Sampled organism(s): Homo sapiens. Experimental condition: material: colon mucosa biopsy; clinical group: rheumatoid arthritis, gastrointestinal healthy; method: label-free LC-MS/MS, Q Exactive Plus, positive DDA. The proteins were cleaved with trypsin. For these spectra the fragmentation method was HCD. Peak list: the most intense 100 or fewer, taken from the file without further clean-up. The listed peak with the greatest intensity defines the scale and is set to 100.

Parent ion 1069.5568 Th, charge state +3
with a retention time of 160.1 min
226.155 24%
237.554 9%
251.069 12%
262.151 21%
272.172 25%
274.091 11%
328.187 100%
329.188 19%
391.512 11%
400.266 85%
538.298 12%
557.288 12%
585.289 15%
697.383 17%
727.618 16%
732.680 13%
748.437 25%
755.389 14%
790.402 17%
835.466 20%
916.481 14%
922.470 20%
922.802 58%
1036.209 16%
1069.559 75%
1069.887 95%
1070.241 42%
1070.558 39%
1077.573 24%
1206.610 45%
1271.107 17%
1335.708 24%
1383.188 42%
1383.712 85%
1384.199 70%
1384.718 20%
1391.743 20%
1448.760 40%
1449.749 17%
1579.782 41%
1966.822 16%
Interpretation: VVELPKTEEGLGFN(+0.98)IMGGKEQNSPIYISR
Confidence: about even, 55%
Also possible: VVELPKTEEGLGFNIMGGKEQNSPIYISR at M+1 [less likely, 35%]
The 1 Da shift has two readings: isotope or deamidation.
Protein's organism: Homo sapiens | Precursor neutral mass: 3205.649 Da
Ion assignments, taking the likeliest candidate:
internal PK: 226.155
y2: 262.151
b3: 328.187
b3 13C: 329.188
y4: 538.298
internal PKTEE: 585.289
y6: 748.437
y14^2+: 790.402
y7: 835.466
parent^3+: 1069.559
parent^3+ 13C: 1069.887
y9: 1077.573
y10: 1206.610
y23^2+: 1271.107
y25^2+: 1383.712
y12: 1391.743
y13: 1448.760
y14: 1579.782